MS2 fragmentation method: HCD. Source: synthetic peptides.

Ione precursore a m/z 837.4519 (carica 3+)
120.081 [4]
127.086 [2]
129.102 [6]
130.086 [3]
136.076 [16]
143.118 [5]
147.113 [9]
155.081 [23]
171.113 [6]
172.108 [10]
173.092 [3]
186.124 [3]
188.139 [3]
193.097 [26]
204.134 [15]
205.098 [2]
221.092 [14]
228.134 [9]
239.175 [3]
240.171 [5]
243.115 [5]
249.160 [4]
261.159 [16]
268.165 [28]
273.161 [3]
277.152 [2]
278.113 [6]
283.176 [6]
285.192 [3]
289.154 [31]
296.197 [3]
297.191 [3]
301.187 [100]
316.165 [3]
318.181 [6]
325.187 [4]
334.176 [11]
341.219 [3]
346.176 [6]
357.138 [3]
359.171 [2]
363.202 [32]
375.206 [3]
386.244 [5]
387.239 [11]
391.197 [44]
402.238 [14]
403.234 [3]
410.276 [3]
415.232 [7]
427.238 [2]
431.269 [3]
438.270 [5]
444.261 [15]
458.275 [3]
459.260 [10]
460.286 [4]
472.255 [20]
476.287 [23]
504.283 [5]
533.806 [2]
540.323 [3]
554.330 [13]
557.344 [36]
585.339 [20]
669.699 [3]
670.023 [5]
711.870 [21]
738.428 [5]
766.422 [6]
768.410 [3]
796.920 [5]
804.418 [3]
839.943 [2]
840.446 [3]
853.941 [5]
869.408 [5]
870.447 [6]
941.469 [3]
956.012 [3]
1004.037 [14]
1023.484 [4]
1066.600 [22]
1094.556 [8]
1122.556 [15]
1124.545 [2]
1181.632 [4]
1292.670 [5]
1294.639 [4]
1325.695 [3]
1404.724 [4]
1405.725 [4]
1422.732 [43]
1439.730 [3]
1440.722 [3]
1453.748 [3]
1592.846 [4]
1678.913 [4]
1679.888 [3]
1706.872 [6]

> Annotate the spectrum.
147.113 y1 +K | 204.134 y2 +G | 301.187 y3 +P | 554.330 y6 +PGV | 1066.600 y11 | 533.806 y11^2 | 1181.632 y12 +D | 1422.732 y15 +PGS | 711.870 y15^2 | 768.410 y16^2 +L | 1592.846 y17 +G | 796.920 y17^2 | 1004.037 y21^2 | 221.092 b2 +GY | 334.176 b3 +I | 391.197 b4 +G | 504.283 b5 +L | 129.102 y1-H2O | 130.086 y1-NH3 | 186.124 y2-H2O | 283.176 y3-H2O | 1404.724 y15-H2O | 316.165 b3-H2O | 193.097 a2 | 363.202 a4 | 476.287 a5 | 127.086 PG-CO internal | 143.118 IG-CO internal | 155.081 PG internal | 171.113 IG internal | 205.098 FG internal | 261.159 LF internal | 268.165 GLP internal | 318.181 GLF internal | 325.187 GLPG internal | 357.138 PGSD internal | 375.206 GLFG internal | 415.232 PGLF internal | 472.255 PGLFG internal | 585.339 PGLFGL internal | 120.081 immonium F | 136.076 immonium Y | 1405.725 y15-H2O isotope

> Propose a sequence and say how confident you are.
GYIGLPGLFGLPGSDGERGLPGVPGK
Assignment confidence: 0.99
Also possible: none found

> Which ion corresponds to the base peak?
The peak at m/z 301.187 is y3: the last 3 residues (PGK), charge 1+.